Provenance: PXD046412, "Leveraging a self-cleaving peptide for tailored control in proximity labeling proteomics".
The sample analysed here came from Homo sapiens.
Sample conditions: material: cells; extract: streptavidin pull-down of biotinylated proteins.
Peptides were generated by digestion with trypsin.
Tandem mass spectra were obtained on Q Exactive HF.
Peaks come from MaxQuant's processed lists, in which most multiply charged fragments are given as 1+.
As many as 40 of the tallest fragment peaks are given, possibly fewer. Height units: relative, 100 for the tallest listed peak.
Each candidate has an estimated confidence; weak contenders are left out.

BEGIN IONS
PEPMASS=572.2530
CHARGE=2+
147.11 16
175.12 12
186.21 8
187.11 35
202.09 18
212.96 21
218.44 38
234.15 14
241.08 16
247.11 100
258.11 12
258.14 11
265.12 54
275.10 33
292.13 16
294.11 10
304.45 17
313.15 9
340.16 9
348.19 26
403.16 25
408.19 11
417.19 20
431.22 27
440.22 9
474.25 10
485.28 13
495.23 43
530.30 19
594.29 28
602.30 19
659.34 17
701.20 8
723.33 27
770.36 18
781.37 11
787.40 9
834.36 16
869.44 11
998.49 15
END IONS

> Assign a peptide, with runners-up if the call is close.
EYQEVM[Oxidation]NSK
P(correct): 0.99

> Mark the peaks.
147.11 (y1), 234.15 (y2), 265.12 (a2), 275.10 (b2-H2O), 348.19 (y3), 403.16 (b3-H2O), 417.19 (y7-H2O²⁺), 431.22 (y4-CH4SO), 495.23 (y4), 530.30 (y5-CH4SO), 594.29 (y5), 659.34 (y6-CH4SO), 723.33 (y6), 787.40 (y7-CH4SO), 834.36 (y7-NH3)